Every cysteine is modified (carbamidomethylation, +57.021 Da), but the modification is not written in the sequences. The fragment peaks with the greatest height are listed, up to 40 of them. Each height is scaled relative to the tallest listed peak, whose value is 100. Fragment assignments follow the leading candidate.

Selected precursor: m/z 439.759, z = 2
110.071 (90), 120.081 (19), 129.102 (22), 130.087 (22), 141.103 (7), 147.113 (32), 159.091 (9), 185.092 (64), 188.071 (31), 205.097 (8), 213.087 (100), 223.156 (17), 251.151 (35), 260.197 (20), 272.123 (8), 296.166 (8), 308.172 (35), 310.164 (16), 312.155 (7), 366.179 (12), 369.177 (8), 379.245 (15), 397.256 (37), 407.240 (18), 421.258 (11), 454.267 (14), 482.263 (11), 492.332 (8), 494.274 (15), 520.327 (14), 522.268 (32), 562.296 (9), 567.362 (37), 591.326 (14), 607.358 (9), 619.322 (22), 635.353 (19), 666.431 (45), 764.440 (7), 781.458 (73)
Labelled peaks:
- y1 +K, 147.113
- y2 +L, 260.197
- y3 +H, 397.256
- y5 +GL, 567.362
- y6 +V, 666.431
- y7 +D, 781.458
- b2 +PD, 213.087
- b3 +V, 312.155
- b4 +G, 369.177
- b5 +L, 482.263
- b6 +H, 619.322
- b6++, 310.164
- y1-H2O, 129.102
- y1-NH3, 130.087
- y3-H2O, 379.245
- y4-H2O, 492.332
- a2, 185.092
- a5, 454.267
- a6, 591.326
- internal LH-CO, 223.156
- internal LH, 251.151
- internal DVG, 272.123
- internal GLH, 308.172
- internal VGLH, 407.240
- internal GLHL, 421.258
- H immonium, 110.071
Proposed peptide: PDVGLHLK, confident
Protein match: Neuroblast differentiation-associated protein AHNAK (AHNAK, Q09666); Precursor neutral mass: 877.503 Da

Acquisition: Organism(s): Homo sapiens. The peptides result from digestion with trypsin. Instrument of acquisition: Q Exactive HF.